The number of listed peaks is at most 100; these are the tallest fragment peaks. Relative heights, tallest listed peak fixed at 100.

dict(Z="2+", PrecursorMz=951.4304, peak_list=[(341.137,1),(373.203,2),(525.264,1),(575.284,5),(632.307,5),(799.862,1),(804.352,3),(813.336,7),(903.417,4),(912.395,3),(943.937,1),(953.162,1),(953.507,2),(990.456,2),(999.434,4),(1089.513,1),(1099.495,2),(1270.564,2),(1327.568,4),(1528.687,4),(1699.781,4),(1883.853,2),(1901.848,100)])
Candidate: AMTAK(+72.02)GGDVSVC(+57.02)EWYR, 80%
Peak assignments:
813.34  y5+
912.40  y6+ +V
999.43  y7+ +S
1270.56  y10+ +GDV
1327.57  y11+ +G
799.86  y13++ +AK(+72.02)
1699.78  y14+ +T
575.28  b5+
632.31  b6+ +G
804.35  b8+ +GD
903.42  b9+ +V
990.46  b10+ +S
1089.51  b11+ +V
1901.85  p+

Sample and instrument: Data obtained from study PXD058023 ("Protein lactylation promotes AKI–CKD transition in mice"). Species sampled: Mus musculus. The proteins underwent trypsin digestion. MS/MS acquired on timsTOF Pro. Fragment peaks have been charge-reduced to 1+ wherever their charge could be determined.